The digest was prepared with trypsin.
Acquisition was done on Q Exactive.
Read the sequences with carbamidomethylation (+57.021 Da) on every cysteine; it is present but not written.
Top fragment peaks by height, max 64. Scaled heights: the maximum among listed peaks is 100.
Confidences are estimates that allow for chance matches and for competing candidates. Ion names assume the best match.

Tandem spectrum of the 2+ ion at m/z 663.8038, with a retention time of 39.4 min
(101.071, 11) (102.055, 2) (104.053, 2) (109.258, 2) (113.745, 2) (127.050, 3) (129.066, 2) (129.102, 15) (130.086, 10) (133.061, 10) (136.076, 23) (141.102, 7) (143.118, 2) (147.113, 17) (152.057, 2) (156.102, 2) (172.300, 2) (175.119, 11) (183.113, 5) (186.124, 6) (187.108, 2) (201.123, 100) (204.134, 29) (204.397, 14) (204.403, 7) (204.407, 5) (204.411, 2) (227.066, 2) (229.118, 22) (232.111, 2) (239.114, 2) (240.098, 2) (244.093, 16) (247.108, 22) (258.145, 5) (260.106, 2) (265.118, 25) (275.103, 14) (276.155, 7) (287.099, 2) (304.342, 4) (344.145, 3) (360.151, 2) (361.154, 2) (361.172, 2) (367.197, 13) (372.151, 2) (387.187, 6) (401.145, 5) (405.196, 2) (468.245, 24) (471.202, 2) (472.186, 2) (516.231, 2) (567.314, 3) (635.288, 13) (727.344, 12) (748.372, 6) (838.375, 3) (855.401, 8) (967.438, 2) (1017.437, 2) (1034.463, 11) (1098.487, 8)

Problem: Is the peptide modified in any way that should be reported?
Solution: Nope.

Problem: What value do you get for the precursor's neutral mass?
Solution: Take the m/z, subtract 1.00728, multiply what remains by 2, and you get 1325.593 Da.

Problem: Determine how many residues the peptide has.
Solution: Residue count: 11.

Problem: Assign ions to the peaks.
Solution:
  147.113 y1 +K
  204.134 y2 +G
  367.197 y3 +Y
  468.245 y4 +T
  567.314 y5 +V
  727.344 y6 +C
  855.401 y7 +Q
  1098.487 y9 +DQ
  229.118 b2 +DI
  344.145 b3 +D
  129.102 y1-H2O
  130.086 y1-NH3
  186.124 y2-H2O
  187.108 y2-NH3
  838.375 y7-NH3
  201.123 a2
  232.111 internal CV-CO
  244.093 internal DQ
  247.108 internal TY-H2O
  260.106 internal CV
  265.118 internal TY
  361.154 internal CVT
  372.151 internal DQQ
  101.071 imm. Q
  136.076 imm. Y

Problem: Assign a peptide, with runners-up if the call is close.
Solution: DIDQQCVTYGK (0.99)

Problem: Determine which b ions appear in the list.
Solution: b2 and b3.

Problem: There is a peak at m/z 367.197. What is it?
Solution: m/z 367.197 represents y3, namely the last 3 residues (YGK), charge 1+.

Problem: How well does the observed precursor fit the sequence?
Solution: By calculation the m/z is 663.8034, which means an error of +0.7 ppm.

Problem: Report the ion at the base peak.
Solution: m/z 201.123 is a2: the first 2 residues (DI), charge 1+, minus CO.